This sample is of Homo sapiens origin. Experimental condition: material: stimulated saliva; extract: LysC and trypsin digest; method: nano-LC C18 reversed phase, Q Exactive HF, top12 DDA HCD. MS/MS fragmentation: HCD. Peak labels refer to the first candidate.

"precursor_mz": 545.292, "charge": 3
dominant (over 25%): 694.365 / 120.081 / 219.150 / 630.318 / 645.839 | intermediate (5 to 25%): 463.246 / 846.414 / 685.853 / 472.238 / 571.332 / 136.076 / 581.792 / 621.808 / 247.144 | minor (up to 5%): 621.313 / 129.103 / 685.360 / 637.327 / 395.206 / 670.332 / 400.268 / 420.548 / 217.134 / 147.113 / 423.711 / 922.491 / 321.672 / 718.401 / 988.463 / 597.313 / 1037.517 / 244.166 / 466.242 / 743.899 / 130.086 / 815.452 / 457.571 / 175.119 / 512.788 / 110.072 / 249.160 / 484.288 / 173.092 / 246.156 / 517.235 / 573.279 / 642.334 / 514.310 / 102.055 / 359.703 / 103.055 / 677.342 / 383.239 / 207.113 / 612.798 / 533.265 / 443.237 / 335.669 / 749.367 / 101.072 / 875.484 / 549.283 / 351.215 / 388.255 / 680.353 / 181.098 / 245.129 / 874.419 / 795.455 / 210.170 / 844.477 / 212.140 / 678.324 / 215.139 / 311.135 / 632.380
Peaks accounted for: F immonium = 120.081; y1-H2O = 129.103; y1-NH3 = 130.086; y1 = 147.113; a2 = 219.150; b2 = 247.144; internal PPR = 351.215; y6++ = 359.703; y3-NH3 = 383.239; y3 = 400.268; y12+++ = 463.246; internal PPRD = 466.242; y4 = 514.310; y5 = 571.332; internal PRDGF = 573.279; y10++ = 597.313; y11-NH3++ = 637.327; y11++ = 645.839; internal PPRDGF = 670.332; y12-H2O++ = 685.360; y12-NH3++ = 685.853; y12++ = 694.365; y6 = 718.401; y13++ = 743.899; y8 = 922.491; y9 = 1037.517
Match: FVPPRDGFFGNPRK
P(correct): 0.99
Chemical formula: C77H112N22O18
Monoisotopic mass: 1632.8525 Da
Precursor neutral mass: 1632.854 Da
Order taken from the database: G7-F8, P12-R13